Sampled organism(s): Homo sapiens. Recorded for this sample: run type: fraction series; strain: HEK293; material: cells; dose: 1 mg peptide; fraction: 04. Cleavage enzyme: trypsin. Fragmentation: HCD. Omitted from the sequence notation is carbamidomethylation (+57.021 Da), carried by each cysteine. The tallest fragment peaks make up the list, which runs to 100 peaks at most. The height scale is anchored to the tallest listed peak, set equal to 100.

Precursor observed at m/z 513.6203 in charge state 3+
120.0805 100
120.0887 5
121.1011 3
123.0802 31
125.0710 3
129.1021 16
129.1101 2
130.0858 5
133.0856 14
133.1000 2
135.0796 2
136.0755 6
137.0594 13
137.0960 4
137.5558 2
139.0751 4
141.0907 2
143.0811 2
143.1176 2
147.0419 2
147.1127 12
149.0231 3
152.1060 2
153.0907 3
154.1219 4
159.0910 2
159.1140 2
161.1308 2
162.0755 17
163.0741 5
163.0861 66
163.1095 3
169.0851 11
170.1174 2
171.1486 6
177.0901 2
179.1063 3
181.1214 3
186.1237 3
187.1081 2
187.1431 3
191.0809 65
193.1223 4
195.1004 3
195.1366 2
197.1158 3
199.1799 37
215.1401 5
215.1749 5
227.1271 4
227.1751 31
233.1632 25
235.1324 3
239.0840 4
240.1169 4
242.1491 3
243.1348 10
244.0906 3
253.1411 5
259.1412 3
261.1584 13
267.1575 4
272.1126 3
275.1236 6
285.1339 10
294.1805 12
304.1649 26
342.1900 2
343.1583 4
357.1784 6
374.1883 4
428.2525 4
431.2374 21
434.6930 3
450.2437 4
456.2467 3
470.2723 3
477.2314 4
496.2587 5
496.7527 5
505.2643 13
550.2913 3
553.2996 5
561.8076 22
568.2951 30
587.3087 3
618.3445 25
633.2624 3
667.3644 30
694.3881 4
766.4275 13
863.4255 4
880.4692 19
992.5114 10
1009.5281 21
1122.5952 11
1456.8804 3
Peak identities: 147.1127 = y1; 294.1805 = y2; 431.2374 = y3; 568.2951 = y4; 667.3644 = y5; 766.4275 = y6; 880.4692 = y7; 1009.5281 = y8; 505.2643 = y8 2+; 1122.5952 = y9; 561.8076 = y9 2+; 618.3445 = y10 2+; 191.0809 = b1; 304.1649 = b2; 129.1021 = y1-H2O; 130.0858 = y1-NH3; 496.2587 = y8-H2O 2+; 496.7527 = y8-NH3 2+; 553.2996 = y9-NH3 2+; 163.0861 = a1; 199.1799 = LL-CO internal; 215.1401 = LE-CO internal; 227.1751 = LL internal; 243.1348 = LE internal; 244.0906 = EN internal; 275.1236 = HH internal; 285.1339 = HF internal; 343.1583 = ENV internal; 357.1784 = LEN internal; 450.2437 = NVVH internal; 456.2467 = LENV internal; 120.0805 = F immonium
Match: [Carbamyl]-FLLLENVVHHFK
How sure: almost certain, 99%
PTMs: carbamylation on the N-terminus
Molecular formula: C74H111N19O17
Calculated mass: 1537.8405 Da
Share of listed intensity explained: 67%
From protein: Inositol hexakisphosphate kinase 1 (IP6K1, Q92551)
Protein's organism: Homo sapiens
Precursor neutral mass: 1537.839 Da